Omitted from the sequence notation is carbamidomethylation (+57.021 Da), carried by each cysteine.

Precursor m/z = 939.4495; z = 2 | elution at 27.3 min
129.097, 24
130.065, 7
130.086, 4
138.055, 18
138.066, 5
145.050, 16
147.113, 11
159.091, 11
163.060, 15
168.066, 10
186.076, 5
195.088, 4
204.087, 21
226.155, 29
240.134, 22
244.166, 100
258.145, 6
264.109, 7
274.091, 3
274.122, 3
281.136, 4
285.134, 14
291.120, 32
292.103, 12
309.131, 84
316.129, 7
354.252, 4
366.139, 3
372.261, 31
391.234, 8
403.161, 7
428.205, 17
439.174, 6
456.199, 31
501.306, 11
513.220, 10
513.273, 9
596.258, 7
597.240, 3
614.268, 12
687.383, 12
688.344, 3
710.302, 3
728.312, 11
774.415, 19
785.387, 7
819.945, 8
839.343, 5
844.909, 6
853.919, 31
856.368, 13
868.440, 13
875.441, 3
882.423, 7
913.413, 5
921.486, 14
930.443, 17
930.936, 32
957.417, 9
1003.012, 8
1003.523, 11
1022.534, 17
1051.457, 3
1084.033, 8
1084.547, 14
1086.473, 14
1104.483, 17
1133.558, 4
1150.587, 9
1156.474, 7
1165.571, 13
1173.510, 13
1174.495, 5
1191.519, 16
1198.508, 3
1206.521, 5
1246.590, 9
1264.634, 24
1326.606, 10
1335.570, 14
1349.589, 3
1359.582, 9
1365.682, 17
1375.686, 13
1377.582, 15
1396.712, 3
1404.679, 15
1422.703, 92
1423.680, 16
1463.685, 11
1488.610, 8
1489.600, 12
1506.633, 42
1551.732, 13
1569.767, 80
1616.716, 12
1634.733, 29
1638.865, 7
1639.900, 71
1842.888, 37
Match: NGHFGTNQTFSWEKPK
Estimated confidence: high
Formula: C85H120N24O25
Explained intensity: 68%
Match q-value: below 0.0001
Taxon: Sordaria macrospora
Neutral mass: 1876.884 Da
Ion assignments: {"244.166": "y2", "1422.703": "y12", "309.131": "b3", "1569.767": "y13", "1506.633": "b13", "291.120": "b3-H2O", "930.936": "precursor-NH3 2+", "853.919": "y14 2+", "456.199": "b4", "372.261": "y3", "226.155": "y2-H2O", "1634.733": "b14", "1264.634": "y10", "240.134": "internal EK-H2O", "774.415": "y6", "1022.534": "y8", "930.443": "precursor-H2O 2+", "1104.483": "b10", "428.205": "a4", "1365.682": "y11", "1191.519": "b11", "1404.679": "y12-H2O", "285.134": "internal HF", "921.486": "y7", "1086.473": "b10-H2O", "856.368": "b8", "1173.510": "b11-H2O", "292.103": "b3-NH3", "687.383": "y5", "1616.716": "b14-H2O", "614.268": "b6", "147.113": "y1", "159.091": "imm W", "728.312": "b7", "501.306": "y4", "513.220": "b5", "1359.582": "b12-H2O", "957.417": "b9", "1150.587": "y9", "316.129": "internal WE", "785.387": "y13 2+", "403.161": "internal SWE", "882.423": "y15 2+", "596.258": "b11 2+", "258.145": "internal EK", "844.909": "y14-H2O 2+", "439.174": "b4-NH3", "1174.495": "b11-NH3", "839.343": "b8-NH3", "281.136": "a3", "195.088": "internal GH", "354.252": "y3-H2O", "1133.558": "y9-NH3", "130.086": "y1-NH3", "710.302": "b7-H2O", "597.240": "b6-NH3"}

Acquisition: The origin of the sample is Sordaria macrospora. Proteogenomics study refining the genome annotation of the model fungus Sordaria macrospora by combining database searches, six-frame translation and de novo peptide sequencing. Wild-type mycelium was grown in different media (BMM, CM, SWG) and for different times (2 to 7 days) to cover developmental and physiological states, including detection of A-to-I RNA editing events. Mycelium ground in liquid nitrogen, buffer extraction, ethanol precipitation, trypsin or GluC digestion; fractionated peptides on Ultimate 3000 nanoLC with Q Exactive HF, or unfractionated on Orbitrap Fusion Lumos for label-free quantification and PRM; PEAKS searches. The sample: strain: R19027 (wild type); genotype: wild type; genome: PRJNA391581; material: mycelium; time: 7 days; medium: BMM liquid medium; method: trypsin digestion, pH 8. The proteins were cleaved with trypsin.